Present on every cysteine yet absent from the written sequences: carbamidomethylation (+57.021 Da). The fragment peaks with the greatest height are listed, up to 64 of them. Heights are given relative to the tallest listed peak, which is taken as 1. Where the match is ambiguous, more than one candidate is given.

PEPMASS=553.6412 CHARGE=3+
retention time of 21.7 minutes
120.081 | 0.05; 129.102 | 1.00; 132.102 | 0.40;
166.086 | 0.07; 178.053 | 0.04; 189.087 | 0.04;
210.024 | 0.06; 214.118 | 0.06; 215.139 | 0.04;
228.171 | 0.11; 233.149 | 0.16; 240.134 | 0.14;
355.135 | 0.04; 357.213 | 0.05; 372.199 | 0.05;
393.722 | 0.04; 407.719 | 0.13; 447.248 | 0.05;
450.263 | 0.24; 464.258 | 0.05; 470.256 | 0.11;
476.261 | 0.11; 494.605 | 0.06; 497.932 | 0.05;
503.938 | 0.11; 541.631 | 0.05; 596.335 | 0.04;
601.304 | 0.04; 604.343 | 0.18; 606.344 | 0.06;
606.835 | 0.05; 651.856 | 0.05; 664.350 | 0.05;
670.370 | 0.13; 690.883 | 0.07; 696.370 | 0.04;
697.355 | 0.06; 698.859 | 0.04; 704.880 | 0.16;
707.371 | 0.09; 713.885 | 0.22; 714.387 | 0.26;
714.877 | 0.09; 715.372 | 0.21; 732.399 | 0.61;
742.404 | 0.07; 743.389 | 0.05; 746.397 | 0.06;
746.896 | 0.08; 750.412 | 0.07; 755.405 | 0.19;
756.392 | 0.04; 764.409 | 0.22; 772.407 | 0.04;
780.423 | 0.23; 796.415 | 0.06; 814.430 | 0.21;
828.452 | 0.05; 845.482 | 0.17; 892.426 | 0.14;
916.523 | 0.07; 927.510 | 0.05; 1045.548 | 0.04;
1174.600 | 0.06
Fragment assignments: {"y1": 132.102, "int. ST": 189.087, "y2-H2O": 215.139, "b2": 228.171, "y2": 233.149, "b3": 357.213, "b6++": 372.199, "b7++": 407.719, "b8++": 464.258, "b5-H2O": 596.335, "y5": 604.343, "b10++": 606.344, "y11++": 651.856, "b11++": 670.370, "b12-H2O++": 704.880, "y12-H2O++": 707.371, "b12++": 713.885, "y6-H2O": 714.387, "y6-NH3": 715.372, "y6": 732.399, "b6": 743.389, "b13-H2O++": 755.405, "b13++": 764.409, "y13++": 780.423, "b7-H2O": 796.415, "b7": 814.430, "y7-NH3": 828.452, "y7": 845.482, "y8": 916.523, "b8": 927.510, "y10": 1174.600}
Matches:
* VKEKEEAIQRQSTL (confidence 0.99)
Chemical formula: C70H123N21O25
Error: +1.1 ppm
Bonds covered: 12 of 13
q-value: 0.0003
Protein: Formin-like protein 2 (FMNL2, Q96PY5)
Taxon: Homo sapiens
Specificity: one end was not made by the enzyme
Residues whose order the peaks leave open: none

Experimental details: Sample source (organism): Homo sapiens. Sample conditions: material: prefrontal cortex, sarkosyl-insoluble filament extract; clinical group: FTLD-TDP type C; extract: sarkosyl-insoluble, chymotrypsin digest; fraction: 1. Proteins were proteolysed with chymotrypsin. MS/MS on Q Exactive Plus, fragmentation by HCD.